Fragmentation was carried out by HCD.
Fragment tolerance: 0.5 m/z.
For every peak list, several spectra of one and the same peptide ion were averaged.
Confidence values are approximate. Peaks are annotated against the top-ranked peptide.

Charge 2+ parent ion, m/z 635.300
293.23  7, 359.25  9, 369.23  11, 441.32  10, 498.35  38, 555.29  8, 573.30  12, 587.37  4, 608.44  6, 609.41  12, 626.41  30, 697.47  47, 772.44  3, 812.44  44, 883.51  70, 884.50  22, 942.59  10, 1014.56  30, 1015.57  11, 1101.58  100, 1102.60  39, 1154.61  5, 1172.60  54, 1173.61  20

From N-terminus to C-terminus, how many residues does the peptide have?
12 amino acid residues.

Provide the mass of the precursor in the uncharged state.
1268.585 Da, the result of (m/z minus 1.00728) times 2.

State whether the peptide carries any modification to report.
No reportable modification.

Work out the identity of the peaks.
y_3 +FFK = 441.32 | y_4 +G = 498.35 | y_6 +AQ = 697.47 | y_7 +D = 812.44 | y_8 +A = 883.51 | y_9 +M = 1014.56 | y_10 +S = 1101.58 | y_11 +A = 1172.60 | b_6 = 573.30 | b_8 +AQ = 772.44 | y_5-H2O = 608.44 | y_5-NH3 = 609.41 | y_11-H2O = 1154.61 | b_4-H2O = 369.23 | b_6-H2O = 555.29 | a_4 = 359.25 | y_8 M+1 = 884.50 | y_9 M+1 = 1015.57 | y_10 M+1 = 1102.60 | y_11 M+1 = 1173.61

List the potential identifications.
PASMADAQGFFK
Match confidence: 99%

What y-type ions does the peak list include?
y3, y4, y6, y7, y8, y9, y10 and y11.